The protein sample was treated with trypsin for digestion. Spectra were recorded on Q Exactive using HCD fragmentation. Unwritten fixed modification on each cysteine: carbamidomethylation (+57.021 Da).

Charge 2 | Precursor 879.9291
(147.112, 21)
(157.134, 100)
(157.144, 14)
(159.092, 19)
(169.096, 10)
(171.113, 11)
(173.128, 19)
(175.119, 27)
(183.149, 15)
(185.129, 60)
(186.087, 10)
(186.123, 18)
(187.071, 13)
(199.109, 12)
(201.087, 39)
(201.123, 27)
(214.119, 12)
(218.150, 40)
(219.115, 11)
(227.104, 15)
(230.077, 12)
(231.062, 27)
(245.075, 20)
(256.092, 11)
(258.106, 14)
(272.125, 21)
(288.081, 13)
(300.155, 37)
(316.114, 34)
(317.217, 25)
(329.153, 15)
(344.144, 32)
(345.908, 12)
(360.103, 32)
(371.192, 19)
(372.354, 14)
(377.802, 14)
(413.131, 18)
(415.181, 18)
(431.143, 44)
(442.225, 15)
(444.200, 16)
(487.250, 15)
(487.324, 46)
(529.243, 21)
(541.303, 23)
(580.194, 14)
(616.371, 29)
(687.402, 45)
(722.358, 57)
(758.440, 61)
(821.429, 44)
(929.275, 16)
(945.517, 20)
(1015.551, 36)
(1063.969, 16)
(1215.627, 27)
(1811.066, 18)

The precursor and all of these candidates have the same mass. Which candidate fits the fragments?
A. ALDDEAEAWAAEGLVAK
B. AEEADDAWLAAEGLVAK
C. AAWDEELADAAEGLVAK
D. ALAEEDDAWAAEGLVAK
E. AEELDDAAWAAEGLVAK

Option A. Number of matched b and y ions: 12 for A, 8 for B, 7 for C, 9 for D and 9 for E.

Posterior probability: 0.99
Ion assignments: y1 +K = 147.11, y2 +A = 218.15, y3 +V = 317.22, y5 +GL = 487.32, y6 +E = 616.37, y7 +A = 687.40, y8 +A = 758.44, y10 +AW = 1015.55, y12 +AE = 1215.63, b2 +AL = 185.13, b3 +D = 300.16, b4 +D = 415.18, y2-NH3 = 201.12, a2 = 157.13, int(GL) = 171.11, int(EG) = 187.07, int(EA) = 201.09, int(DD) = 231.06, int(DE) = 245.08, int(AEG) = 258.11, int(AEA) = 272.13, int(DEA) = 316.11, int(LDD) = 344.14, int(DDE) = 360.10, int(AEGL) = 371.19, int(DDEA) = 431.14, imm W = 159.09